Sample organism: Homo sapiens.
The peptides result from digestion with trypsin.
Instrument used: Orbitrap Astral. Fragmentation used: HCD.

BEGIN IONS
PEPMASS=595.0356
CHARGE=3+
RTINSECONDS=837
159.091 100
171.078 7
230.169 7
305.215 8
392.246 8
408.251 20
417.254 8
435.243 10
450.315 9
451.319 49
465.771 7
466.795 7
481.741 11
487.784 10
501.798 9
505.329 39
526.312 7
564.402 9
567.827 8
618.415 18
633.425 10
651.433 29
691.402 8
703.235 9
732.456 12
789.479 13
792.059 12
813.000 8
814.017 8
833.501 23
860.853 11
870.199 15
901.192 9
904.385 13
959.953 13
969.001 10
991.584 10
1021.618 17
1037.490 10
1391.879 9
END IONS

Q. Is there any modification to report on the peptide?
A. Yes - a TMTpro tag on the N-terminus and a TMTpro tag on K10.

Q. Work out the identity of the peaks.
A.
- imm(W), 159.091
- cleaved tag, 305.215
- b1, 392.246
- y1, 451.319
- y5-H2O(2+), 466.795
- b2, 505.329
- y2, 564.402
- b3, 618.415
- y3-H2O, 633.425
- y3, 651.433
- b4, 732.456
- b5, 833.501

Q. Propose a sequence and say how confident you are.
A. [+304.2071]-SILNTWISLK[+304.2071]
Estimated confidence: very strong, 99%

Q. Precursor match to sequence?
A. The mass error is -2.8 ppm, as the calculated m/z is 595.0373.

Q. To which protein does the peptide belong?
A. Bifunctional phosphoribosylaminoimidazole carboxylase/phosphoribosylaminoimidazole succinocarboxamide synthetase (PAICS, P22234), residues 405 to 414.

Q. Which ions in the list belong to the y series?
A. y1, y2 and y3.

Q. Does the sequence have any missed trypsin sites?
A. No.